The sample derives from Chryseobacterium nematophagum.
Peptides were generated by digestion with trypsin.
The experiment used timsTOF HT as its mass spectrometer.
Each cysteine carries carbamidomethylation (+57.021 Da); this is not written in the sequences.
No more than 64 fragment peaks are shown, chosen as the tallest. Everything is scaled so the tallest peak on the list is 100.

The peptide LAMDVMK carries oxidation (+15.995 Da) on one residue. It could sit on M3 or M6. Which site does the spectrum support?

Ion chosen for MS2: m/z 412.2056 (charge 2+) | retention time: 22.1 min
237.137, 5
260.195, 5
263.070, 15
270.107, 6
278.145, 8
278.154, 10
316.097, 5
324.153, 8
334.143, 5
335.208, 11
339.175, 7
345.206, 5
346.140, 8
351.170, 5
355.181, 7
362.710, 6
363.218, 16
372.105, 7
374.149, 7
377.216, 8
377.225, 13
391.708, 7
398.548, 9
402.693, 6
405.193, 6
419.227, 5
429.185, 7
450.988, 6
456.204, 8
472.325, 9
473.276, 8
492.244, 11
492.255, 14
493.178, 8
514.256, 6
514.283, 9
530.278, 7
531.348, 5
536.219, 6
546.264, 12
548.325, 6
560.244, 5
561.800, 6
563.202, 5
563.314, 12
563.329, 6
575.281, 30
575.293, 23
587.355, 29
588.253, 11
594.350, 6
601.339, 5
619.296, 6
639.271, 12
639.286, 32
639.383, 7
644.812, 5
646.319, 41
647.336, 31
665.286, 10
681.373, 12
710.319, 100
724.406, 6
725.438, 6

The site turns out to be M3: LAM(+15.99)DVMK. Judged by y3 at 377.225, y4 at 492.244 and b5 at 546.264, the fit is to M3 and not to M6.

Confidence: very strong, 99%
Assignments: 278.154 is y2, 377.225 is y3, 429.185 is b4-H2O, 492.244 is y4, 493.178 is M(+15.99)DVM internal, 546.264 is b5, 639.286 is y5, 710.319 is y6